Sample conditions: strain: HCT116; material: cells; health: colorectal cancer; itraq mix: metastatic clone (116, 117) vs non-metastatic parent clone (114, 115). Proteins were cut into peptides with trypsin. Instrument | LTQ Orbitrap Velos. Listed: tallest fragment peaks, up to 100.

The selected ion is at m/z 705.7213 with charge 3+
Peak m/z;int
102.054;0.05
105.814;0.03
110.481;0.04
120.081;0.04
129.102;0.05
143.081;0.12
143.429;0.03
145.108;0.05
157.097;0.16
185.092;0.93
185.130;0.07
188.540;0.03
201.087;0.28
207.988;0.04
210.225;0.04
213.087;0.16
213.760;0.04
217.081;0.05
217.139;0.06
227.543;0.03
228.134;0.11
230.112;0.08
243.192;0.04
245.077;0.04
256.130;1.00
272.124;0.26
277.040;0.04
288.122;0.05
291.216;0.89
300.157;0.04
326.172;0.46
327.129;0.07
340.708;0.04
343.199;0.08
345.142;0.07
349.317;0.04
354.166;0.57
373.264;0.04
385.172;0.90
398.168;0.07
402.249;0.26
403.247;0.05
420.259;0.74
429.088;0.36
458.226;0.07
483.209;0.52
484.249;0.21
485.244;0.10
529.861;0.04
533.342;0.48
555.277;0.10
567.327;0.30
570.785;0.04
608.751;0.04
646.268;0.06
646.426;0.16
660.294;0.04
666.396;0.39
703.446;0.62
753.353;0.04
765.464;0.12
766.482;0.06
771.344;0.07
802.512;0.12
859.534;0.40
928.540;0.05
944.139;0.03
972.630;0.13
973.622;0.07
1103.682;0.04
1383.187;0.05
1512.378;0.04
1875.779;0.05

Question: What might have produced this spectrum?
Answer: [Acetyl]-AAAEVADTQLMLGVGLIEK[iTRAQ4plex] (0.99)

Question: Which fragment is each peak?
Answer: 291.216 y1; 420.259 y2; 533.342 y3; 646.426 y4; 703.446 y5; 802.512 y6; 859.534 y7; 972.630 y8; 185.092 b2; 256.130 b3; 385.172 b4; 484.249 b5; 555.277 b6; 771.344 b8; 402.249 y2-H2O; 753.353 b8-H2O; 157.097 a2; 228.134 a3; 143.081 AA internal; 201.087 AE internal; 217.081 DT internal; 230.112 TQ internal; 272.124 AAE internal; 300.157 AEV internal; 327.129 DTQ-H2O internal; 343.199 TQL internal; 345.142 DTQ internal; 458.226 DTQL internal; 102.054 Imm-E